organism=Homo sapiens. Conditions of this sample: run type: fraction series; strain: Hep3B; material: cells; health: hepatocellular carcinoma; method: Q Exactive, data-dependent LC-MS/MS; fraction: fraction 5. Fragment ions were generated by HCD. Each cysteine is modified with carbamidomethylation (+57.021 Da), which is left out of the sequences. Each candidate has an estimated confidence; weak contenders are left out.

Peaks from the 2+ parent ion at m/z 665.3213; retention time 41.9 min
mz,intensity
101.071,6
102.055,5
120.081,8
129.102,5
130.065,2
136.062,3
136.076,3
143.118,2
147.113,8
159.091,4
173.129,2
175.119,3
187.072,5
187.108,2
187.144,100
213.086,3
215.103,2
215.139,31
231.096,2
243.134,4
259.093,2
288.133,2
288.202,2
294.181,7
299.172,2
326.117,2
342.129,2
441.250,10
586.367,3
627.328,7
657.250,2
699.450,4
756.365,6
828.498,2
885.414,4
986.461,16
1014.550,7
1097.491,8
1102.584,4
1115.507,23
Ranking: {"TLETEEWFFK": "confident"}
Mods: none
Calculated monoisotopic mass: 1328.6289 Da
Intensity explained: 81%
Backbone bonds with an ion: 8 of 9
From protein: Tyrosine-protein kinase Lyn (LYN, P07948)
Position in protein: 123-132
Species: Homo sapiens
Measured neutral mass: 1328.628 Da
Fragment assignments: 187.144 a2 | 215.139 b2 | 1115.507 y8 | 986.461 y7 | 441.250 y3 | 1097.491 y8-H2O | 147.113 y1 | 120.081 imm. F | 294.181 y2 | 627.328 y4 | 756.365 y5 | 102.055 imm. E | 129.102 y1-H2O | 885.414 y6 | 159.091 imm. W | 243.134 internal-LE | 213.086 internal-ET-H2O | 231.096 internal-ET | 259.093 internal-EE